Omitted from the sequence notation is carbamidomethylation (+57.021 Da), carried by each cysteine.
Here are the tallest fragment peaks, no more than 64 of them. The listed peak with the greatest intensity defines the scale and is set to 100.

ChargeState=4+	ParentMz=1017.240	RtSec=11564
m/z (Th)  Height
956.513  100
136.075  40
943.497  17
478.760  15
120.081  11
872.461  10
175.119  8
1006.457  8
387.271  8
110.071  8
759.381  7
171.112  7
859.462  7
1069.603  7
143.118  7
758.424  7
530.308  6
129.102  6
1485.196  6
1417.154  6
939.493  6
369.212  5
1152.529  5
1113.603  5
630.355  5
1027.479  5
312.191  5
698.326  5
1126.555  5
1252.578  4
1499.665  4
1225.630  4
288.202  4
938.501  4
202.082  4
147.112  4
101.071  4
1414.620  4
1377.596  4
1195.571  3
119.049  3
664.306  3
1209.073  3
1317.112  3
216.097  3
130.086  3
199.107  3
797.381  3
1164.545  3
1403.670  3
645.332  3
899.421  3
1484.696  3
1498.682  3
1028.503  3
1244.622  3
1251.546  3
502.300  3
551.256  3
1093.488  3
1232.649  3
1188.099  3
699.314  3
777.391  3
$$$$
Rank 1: SREYQLNDSASYYLNDLDRISQSNYIPTQQDVLR picked at isotope +1 [0.85]
Mods: none
Molecular formula: C175H270N50O62
Calculated mass: 4063.9512 Da
Protein match: Guanine nucleotide-binding protein G(i) subunit alpha-3 (GNAI3, P08754)
Residues whose order the peaks leave open: S1-Q5, N7-D8, A10-Y12, Y13-L14, N15-R19, Q22-N24, T28-Q29
Explained peaks: 956.513 = y8+, 136.075 = immonium Y, 478.760 = y8++, 872.461 = y15-H2O++, 175.119 = y1+, 1006.457 = b8+, 387.271 = y3+, 759.381 = b6-H2O+, 171.112 = int. PT-CO, 859.462 = y7+, 1069.603 = y9+, 1417.154 = b24++, 939.493 = y8-NH3+, 1152.529 = b19++, 630.355 = y5+, 312.191 = int. IPT, 1252.578 = b21++, 288.202 = y2+, 938.501 = y8-H2O+, 202.082 = int. SN, 101.071 = immonium Q, 1414.620 = b12+, 664.306 = b5+, 1209.073 = b20++, 216.097 = int. SQ, 199.107 = int. PT, 1498.682 = b25++, 502.300 = y4+, 1093.488 = b9+, 1188.099 = y20++, 777.391 = b6+

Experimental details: The sample was prepared from Homo sapiens. Sample details: material: peripheral blood mononuclear cells; treatment: inflammatory stimulation plus dexamethasone; extract: cytoplasmic proteins. The peptides come from proteins digested with trypsin. Frag. method: HCD.